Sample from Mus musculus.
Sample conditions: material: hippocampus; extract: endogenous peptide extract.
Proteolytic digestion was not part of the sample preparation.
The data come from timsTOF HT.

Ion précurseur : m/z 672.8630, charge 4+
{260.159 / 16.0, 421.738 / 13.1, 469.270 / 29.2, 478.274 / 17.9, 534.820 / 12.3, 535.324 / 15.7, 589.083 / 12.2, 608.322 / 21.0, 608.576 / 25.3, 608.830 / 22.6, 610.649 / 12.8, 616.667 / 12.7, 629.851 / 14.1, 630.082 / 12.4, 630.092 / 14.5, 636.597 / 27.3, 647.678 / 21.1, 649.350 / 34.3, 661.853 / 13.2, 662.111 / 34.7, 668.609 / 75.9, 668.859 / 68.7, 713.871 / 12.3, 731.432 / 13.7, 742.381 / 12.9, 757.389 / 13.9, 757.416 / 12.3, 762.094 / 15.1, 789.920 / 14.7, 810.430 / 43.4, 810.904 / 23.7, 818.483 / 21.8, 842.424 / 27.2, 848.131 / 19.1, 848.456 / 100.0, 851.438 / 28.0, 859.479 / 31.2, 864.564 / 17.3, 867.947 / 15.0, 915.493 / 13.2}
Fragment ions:
* 260.16 = y2 +LQ
* 731.43 = y6
* 859.48 = y7 +Q
* 810.90 = y14²⁺
* 818.48 = b7
* 478.27 = b8²⁺ +H
* 534.82 = b9²⁺ +L
* 649.35 = b11²⁺ +ND
* 713.87 = b12²⁺ +E
* 757.39 = b13²⁺ +S
* 851.44 = b15²⁺ +TS
* 915.49 = b16²⁺ +K
* 610.65 = b16³⁺
* 810.43 = b21³⁺
* 848.13 = b22³⁺ +L
* 421.74 = y7-NH3²⁺
* 469.27 = b8-H2O²⁺
* 842.42 = b15-H2O²⁺
* 668.61 = prec-NH3⁴⁺
* 535.32 = b9²⁺ isotope
* 668.86 = prec-NH3⁴⁺ isotope
Matches: {"ALRFTTKHLNDESTSKQIRAMLQ": 0.99}
Mods: none
Precursor error: +1.9 ppm
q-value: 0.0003
Taxon: Mus musculus
Precursor neutral mass: 2687.423 Da